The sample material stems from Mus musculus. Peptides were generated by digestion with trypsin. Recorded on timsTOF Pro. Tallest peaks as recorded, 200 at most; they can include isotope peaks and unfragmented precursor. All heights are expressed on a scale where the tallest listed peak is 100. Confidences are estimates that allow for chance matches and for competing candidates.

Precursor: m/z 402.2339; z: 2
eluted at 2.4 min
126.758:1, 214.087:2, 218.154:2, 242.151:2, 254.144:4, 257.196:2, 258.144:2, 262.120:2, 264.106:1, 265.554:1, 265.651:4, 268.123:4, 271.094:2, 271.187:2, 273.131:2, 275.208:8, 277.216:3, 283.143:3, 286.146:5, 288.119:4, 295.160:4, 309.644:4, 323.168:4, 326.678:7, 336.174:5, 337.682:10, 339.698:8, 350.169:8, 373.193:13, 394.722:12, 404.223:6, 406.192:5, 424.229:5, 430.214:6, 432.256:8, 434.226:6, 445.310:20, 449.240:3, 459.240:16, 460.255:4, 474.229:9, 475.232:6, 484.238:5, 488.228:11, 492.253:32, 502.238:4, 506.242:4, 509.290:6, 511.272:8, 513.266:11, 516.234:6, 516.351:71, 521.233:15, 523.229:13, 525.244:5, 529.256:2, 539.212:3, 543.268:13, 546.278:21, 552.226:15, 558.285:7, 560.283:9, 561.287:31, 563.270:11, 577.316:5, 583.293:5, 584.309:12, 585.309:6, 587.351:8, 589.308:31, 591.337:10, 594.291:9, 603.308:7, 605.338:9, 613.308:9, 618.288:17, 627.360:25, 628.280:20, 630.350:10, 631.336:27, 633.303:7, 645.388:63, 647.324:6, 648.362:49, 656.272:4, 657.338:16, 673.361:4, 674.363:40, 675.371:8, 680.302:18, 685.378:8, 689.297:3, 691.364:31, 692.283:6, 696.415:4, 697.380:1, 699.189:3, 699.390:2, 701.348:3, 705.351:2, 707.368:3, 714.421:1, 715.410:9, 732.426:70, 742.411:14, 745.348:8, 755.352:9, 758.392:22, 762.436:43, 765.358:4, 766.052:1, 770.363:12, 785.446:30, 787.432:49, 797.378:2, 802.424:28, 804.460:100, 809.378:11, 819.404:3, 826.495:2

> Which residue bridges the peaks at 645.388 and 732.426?
Here the gap is 87.038, a match for serine (S) with its residue mass of 87.032.

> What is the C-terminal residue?
Lysine [K].

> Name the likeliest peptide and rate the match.
ASEAAVKK
Match probability: 95%

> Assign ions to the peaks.
257.196 -> y2-18, 275.208 -> y2, 288.119 -> b3, 445.310 -> y4, 516.351 -> y5, 529.256 -> b6, 645.388 -> y6, 714.421 -> y7-18, 732.426 -> y7

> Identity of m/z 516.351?
The m/z 516.351 peak is y5, meaning the last 5 residues (AAVKK), charge 1+.